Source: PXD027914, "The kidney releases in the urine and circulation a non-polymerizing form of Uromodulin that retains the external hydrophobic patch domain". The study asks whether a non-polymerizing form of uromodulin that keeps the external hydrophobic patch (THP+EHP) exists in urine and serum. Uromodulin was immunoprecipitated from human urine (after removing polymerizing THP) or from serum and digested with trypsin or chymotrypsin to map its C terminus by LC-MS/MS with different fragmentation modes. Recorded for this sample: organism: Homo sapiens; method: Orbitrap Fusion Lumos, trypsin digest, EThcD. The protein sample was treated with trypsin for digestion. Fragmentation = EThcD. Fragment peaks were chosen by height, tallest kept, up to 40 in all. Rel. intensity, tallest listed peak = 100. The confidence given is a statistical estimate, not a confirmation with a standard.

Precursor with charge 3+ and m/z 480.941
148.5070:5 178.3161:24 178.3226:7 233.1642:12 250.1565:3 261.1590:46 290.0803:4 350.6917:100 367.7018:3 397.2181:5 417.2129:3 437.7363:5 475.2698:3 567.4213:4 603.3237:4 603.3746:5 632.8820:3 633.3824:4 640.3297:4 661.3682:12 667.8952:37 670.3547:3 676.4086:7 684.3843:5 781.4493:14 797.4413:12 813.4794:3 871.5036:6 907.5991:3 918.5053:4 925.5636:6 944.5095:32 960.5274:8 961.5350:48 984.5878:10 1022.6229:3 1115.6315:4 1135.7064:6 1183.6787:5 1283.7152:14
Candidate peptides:
#1 C[Carbamidomethyl]ELLKLPLMAPR 0.99
PTMs: carbamidomethylation on C1
Elemental formula: C64H113N17O16S2
Monoisotopic mass: 1439.7993 Da
Matched intensity: 19%
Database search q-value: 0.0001
Measured neutral mass: 1439.801 Da
Fragment assignments: c11 at 1283.7152 | z7 at 781.4493 | c5 at 661.3682 | c8 at 984.5878 | c7 at 871.5036 | y8 at 925.5636 | z10 at 1135.7064 | y6 at 684.3843 | c9 at 1115.6315 | z11^2 iso1 at 633.3824 | b2 at 290.0803 | z11^2 at 632.8820 | z9 at 1022.6229